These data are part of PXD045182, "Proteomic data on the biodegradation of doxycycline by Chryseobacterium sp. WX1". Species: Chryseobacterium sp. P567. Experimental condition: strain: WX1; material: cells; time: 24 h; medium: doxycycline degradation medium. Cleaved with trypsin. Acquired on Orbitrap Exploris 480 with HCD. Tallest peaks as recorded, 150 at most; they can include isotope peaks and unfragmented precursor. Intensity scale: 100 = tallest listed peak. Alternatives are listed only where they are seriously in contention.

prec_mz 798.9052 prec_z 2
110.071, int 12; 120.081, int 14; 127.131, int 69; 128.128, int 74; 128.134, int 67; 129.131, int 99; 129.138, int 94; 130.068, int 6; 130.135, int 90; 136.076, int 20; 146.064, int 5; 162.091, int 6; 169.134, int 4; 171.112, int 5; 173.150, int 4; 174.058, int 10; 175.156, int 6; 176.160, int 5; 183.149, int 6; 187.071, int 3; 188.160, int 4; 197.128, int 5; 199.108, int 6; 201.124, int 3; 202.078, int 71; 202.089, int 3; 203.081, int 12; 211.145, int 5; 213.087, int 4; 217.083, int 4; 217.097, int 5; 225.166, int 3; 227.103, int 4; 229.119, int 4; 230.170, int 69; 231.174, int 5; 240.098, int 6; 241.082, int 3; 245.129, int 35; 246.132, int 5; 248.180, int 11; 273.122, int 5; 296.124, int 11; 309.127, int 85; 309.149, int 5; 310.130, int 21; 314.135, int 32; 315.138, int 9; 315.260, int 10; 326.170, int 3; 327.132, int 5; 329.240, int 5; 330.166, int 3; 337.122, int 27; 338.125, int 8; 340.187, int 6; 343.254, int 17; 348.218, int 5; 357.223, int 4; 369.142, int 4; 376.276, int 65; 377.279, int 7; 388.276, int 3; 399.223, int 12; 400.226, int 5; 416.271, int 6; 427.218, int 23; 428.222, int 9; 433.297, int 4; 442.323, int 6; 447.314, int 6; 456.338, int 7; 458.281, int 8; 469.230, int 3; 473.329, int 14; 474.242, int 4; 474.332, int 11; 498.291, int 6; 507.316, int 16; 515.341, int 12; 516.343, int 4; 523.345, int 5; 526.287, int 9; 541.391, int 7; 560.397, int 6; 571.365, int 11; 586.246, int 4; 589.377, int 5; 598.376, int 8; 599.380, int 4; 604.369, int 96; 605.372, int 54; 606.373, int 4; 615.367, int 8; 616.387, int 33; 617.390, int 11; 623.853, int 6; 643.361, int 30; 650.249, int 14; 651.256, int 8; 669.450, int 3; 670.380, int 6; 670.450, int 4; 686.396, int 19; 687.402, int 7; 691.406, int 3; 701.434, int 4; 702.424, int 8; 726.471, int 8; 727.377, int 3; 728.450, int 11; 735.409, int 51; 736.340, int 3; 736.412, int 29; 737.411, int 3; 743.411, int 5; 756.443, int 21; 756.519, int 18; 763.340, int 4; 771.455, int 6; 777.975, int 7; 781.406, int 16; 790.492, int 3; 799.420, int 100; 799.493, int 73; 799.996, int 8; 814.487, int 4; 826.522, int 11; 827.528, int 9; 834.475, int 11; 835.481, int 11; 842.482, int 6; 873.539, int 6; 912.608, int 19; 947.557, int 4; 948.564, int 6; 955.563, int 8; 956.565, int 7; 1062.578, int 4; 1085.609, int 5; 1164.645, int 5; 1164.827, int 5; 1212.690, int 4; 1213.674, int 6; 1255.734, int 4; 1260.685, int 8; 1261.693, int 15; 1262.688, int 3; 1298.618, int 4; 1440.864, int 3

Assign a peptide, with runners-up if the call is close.
(+42.01)-MYPTDLVMPMK(+229.16) (confidence 0.99)

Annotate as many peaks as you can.
127.131 is reporter ion, 128.128 is reporter ion, 128.134 is reporter ion, 129.131 is reporter ion, 129.138 is reporter ion, 130.135 is reporter ion, 136.076 is Imm-Y, 146.064 is a1, 174.058 is b1, 230.170 is whole tag, 231.174 is whole tag M+1, 296.124 is int. PTD-H2O, 309.127 is a2, 310.130 is a2 M+1, 314.135 is int. PTD, 315.138 is int. PTD M+1, 330.166 is int. TDL, 337.122 is b2, 338.125 is b2 M+1, 376.276 is y1, 377.279 is y1 M+1, 427.218 is int. PTDL, 428.222 is int. PTDL M+1, 507.316 is y2, 526.287 is int. PTDLV, 604.369 is y3, 605.372 is y3 M+1, 606.373 is y3 M+2, 650.249 is b5, 651.256 is b5 M+1, 735.409 is y4, 736.412 is y4 M+1, 737.411 is y4 M+2, 763.340 is b6, 834.475 is y5, 835.481 is y5 M+1, 947.557 is y6, 1062.578 is y7, 1260.685 is y9

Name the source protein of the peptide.
BrxA/BrxB family bacilliredoxin (EG352_14525, A0A1Z3W628, Chryseobacterium indologenes), residues 1 to 11; it is shared, with other genes numbering 2.

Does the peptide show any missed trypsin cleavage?
There are none.

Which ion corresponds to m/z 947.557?
It is y6 at m/z 947.557: the last 6 residues (LVMPMK), charge 1+.

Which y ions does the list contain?
y1, y2, y3, y4, y5, y6, y7 and y9.